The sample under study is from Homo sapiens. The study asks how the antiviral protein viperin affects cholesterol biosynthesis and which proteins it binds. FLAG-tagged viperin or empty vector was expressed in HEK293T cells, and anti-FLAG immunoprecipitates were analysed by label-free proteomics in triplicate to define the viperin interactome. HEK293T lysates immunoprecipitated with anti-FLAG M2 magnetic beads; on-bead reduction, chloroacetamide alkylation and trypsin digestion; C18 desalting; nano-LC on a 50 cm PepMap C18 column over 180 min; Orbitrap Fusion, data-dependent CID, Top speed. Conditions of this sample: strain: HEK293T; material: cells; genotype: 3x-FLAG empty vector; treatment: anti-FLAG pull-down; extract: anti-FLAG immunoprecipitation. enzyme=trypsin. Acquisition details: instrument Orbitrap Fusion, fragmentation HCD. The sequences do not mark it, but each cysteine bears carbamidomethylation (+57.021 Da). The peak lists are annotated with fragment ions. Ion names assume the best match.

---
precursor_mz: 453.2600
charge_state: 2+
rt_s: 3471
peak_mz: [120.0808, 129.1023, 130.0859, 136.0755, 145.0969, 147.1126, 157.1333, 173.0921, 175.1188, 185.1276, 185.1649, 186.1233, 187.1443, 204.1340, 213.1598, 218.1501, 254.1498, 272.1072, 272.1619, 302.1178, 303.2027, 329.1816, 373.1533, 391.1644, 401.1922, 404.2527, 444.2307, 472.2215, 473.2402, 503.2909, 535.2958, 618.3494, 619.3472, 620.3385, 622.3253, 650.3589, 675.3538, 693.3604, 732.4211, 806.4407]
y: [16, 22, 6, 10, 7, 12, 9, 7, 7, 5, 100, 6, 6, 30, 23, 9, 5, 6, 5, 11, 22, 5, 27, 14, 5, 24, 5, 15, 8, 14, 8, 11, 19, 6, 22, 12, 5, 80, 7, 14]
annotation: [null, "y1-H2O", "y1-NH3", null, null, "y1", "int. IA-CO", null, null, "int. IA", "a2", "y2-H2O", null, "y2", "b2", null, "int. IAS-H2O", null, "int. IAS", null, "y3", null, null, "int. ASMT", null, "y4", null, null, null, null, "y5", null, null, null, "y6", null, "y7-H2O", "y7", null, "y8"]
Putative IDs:
1. VIASMTVGK | good
2. VIAAM[+15.9949]TVGK | speculative
PTMs: none; Molecular formula: C39H72N10O12S; Calculated mass: 904.5052 Da; Precursor error: +0.3 ppm; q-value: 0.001; Source protein: AP-1 complex subunit beta-1 (AP1B1, Q10567); Taxon: Homo sapiens; Precursor neutral mass: 904.505 Da; Residues whose order the peaks leave open: none